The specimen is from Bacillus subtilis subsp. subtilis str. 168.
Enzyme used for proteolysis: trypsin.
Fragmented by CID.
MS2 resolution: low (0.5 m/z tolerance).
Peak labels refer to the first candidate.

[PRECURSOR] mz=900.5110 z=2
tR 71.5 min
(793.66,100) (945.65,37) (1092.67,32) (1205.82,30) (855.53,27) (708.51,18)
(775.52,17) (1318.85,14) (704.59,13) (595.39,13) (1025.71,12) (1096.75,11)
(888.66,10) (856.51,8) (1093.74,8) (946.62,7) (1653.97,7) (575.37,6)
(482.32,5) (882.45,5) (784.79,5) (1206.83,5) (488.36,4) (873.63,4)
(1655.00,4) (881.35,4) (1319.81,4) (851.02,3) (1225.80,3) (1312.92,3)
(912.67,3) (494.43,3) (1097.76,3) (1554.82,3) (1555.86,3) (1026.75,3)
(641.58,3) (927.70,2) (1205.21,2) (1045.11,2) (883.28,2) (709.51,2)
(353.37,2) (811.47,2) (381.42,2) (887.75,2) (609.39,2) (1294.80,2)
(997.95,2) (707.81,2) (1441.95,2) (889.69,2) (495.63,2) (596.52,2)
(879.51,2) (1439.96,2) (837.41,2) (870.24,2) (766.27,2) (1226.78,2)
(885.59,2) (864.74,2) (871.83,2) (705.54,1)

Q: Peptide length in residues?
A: 17 residues long.

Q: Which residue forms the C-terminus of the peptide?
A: K = lysine.

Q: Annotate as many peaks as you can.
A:
| m/z | ion |
|---|---|
| 488.36 | y4+ |
| 575.37 | y5+ +S |
| 704.59 | y6+ +E |
| 775.52 | y7+ +A |
| 888.66 | y8+ +L |
| 945.65 | y9+ +G |
| 1092.67 | y10+ +F |
| 1205.82 | y11+ +L |
| 1318.85 | y12+ +I |
| 793.66 | y15++ +PGL |
| 851.02 | y16++ +D |
| 482.32 | b5+ |
| 595.39 | b6+ +I |
| 708.51 | b7+ +L |
| 855.53 | b8+ +F |
| 912.67 | b9+ +G |
| 1025.71 | b10+ +L |
| 1096.75 | b11+ +A |
| 1225.80 | b12+ +E |
| 1312.92 | b13+ +S |
| 1554.82 | b15+ +EL |
| 1653.97 | b16+ +V |
| 927.70 | y9-H2O+ |
| 1294.80 | b13-H2O+ |
| 596.52 | b6+ iso1 |
| 705.54 | y6+ iso1 |
| 709.51 | b7+ iso1 |
| 856.51 | b8+ iso1 |
| 889.69 | y8+ iso1 |
| 946.62 | y9+ iso1 |
| 1026.75 | b10+ iso1 |
| 1093.74 | y10+ iso1 |
| 1097.76 | b11+ iso1 |
| 1206.83 | y11+ iso1 |
| 1226.78 | b12+ iso1 |
| 1319.81 | y12+ iso1 |
| 1555.86 | b15+ iso1 |
| 1655.00 | b16+ iso1 |

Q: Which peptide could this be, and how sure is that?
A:
1. VDPGLILFGLAESELVK (0.99)

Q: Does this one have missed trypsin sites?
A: No site was missed.

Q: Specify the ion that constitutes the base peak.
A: m/z 793.66 is assigned as y15++, that is, the last 15 residues (PGLILFGLAESELVK), charge 2+.